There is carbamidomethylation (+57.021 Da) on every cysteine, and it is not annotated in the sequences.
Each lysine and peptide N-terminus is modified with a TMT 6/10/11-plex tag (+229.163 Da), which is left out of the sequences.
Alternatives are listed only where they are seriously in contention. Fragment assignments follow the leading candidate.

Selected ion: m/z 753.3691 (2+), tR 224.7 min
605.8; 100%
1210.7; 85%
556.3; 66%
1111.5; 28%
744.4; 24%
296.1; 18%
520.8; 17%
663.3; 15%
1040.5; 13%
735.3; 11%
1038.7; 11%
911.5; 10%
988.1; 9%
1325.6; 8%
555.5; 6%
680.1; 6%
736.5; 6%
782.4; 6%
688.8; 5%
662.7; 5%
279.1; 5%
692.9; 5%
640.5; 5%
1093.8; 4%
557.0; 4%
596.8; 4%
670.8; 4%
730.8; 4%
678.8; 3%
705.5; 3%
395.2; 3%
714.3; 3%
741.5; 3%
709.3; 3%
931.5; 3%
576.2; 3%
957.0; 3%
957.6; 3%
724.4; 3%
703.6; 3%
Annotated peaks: y2 +NY at 296.1, y3 +V at 395.2, y6 +EEA at 724.4, b4 at 782.4, b5 +E at 911.5, b6 +E at 1040.5, b7 +A at 1111.5, b8 +V at 1210.7, y2-NH3 at 279.1, parent-H2O++ at 744.4
Suggested sequence: IEYFEEAVNY
Est. probability: 75%
Competing matches: LEYFEEAVNY, 25%

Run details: Origin (species): Rattus norvegicus. Sample conditions: strain: Han Wistar (RjHan:WI); time: 12 weeks on diet; diet: CDAA and CSAA animals mixed in one TMT plex. Proteins were cut into peptides with trypsin. Data were collected with CID fragmentation on Orbitrap Fusion Lumos. Fragment masses are of low resolution, good to about 0.5 m/z.